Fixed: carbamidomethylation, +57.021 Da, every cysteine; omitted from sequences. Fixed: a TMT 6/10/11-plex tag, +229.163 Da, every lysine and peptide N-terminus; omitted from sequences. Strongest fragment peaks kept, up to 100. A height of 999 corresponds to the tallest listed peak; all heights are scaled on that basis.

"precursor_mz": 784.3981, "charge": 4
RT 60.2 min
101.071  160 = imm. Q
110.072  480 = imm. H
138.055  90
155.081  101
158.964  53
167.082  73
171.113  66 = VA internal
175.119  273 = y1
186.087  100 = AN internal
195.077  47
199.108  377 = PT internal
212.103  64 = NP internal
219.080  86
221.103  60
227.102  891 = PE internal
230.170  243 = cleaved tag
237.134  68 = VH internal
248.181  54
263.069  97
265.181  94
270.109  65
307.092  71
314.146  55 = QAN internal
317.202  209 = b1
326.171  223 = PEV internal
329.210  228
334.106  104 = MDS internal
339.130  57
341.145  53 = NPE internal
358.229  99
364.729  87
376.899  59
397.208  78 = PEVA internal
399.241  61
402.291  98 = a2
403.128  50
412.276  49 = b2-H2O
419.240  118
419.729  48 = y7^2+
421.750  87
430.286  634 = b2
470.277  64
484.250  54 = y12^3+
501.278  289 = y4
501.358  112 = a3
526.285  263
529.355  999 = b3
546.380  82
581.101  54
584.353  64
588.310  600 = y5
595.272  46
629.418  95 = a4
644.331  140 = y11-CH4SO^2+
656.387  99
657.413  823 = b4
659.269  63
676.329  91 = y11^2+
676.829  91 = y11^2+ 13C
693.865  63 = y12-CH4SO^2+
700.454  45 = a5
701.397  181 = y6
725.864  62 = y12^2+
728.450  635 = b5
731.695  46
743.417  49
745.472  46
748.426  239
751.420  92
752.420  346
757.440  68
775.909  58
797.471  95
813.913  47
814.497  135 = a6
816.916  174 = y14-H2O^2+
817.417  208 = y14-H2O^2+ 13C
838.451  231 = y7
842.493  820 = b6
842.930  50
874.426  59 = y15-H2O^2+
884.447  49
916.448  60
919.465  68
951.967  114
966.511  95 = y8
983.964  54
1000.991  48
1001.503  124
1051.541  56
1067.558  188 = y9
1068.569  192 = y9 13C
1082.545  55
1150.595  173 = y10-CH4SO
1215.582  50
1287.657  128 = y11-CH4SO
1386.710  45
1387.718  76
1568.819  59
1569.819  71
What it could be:
1. SLVQANPEVAMDSIVHM[Oxidation]TQHISPTQR: 0.98
Elemental formula: C130[13C]4H221N38[15N]O43S2
Monoisotopic mass: 3133.5851 Da
Precursor error: -7.0 ppm
Bonds covered: 15 of 25
Protein match: Acetyl-CoA carboxylase 1 (Acaca, Q5SWU9)
Species: Mus musculus
Precursor neutral mass: 3133.563 Da

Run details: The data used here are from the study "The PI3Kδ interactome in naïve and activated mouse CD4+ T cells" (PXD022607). Species sampled: Mus musculus. Recorded for this sample: material: CD4+ T cell blasts; extract: streptavidin affinity purification; mixed: p110δ-AviTag vs control pull-down, unstimulated vs TCR-stimulated. The sample was digested using trypsin. Mass spectrometer Q Exactive Plus, fragmentation HCD.